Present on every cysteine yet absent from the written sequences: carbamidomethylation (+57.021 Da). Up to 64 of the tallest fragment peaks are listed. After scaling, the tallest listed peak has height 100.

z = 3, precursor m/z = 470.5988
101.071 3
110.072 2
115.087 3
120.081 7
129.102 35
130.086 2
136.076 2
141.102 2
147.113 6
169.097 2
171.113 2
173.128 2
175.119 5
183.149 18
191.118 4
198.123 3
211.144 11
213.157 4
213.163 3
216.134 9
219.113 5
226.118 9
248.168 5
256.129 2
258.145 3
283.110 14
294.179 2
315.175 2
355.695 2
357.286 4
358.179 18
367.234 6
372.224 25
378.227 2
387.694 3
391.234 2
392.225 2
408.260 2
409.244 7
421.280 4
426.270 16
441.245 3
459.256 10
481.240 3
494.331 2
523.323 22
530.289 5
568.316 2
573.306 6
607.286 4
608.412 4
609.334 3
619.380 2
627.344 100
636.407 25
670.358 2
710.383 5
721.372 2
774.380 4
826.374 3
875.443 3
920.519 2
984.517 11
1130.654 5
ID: SKPIPIM[Oxidation]PASPQK
Match confidence: 0.99
PTMs: oxidation on M7; Calculated mass: 1408.7748 Da; Error: -0.2 ppm; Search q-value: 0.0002; Source protein: Dynamin-1-like protein (DNM1L, O00429); Location: 607-619; Taxon: Homo sapiens; Measured neutral mass: 1408.775 Da; Order taken from the database: S1-K2, P3-I4
Peaks accounted for:
101.071 3 immonium Q
110.072 2 unknown
115.087 3 unknown
120.081 7 unknown
129.102 35 y1-H2O
130.086 2 y1-NH3
136.076 2 unknown
141.102 2 int PA-CO
147.113 6 y1
169.097 2 int PA
171.113 2 unknown
173.128 2 unknown
175.119 5 unknown
183.149 18 int PI-CO
191.118 4 unknown
198.123 3 b2-H2O
211.144 11 int PI
213.157 4 unknown
213.163 3 unknown
216.134 9 b2
219.113 5 unknown
226.118 9 int PQ
248.168 5 unknown
256.129 2 int PAS
258.145 3 y2-NH3
283.110 14 unknown
294.179 2 unknown
315.175 2 unknown
355.695 2 y7-CH4SO++
357.286 4 unknown
358.179 18 int PIM[Oxidation]
367.234 6 unknown
372.224 25 y3
378.227 2 unknown
387.694 3 y7++
391.234 2 unknown
392.225 2 b7++
408.260 2 b4-H2O
409.244 7 b4-NH3
421.280 4 int PIPI
426.270 16 b4
441.245 3 y4-H2O
459.256 10 y4
481.240 3 int PASPQ
494.331 2 unknown
523.323 22 b5
530.289 5 y5
568.316 2 b11++
573.306 6 unknown
607.286 4 unknown
608.412 4 a6
609.334 3 y6-H2O
619.380 2 b6-NH3
627.344 100 y6
636.407 25 b6
670.358 2 unknown
710.383 5 y7-CH4SO
721.372 2 unknown
774.380 4 y7
826.374 3 unknown
875.443 3 unknown
920.519 2 y9-CH4SO
984.517 11 y9
1130.654 5 y11-CH4SO

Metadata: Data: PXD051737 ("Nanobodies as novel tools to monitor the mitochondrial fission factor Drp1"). The material is from Homo sapiens. Sample conditions: strain: U2OS; material: cell lysate pull-down (bound fraction); extract: nanotrap immunoprecipitation. Protease for the digest: trypsin. Instrument used: Q Exactive HF. Peaks come from MaxQuant's processed lists, in which most multiply charged fragments are given as 1+.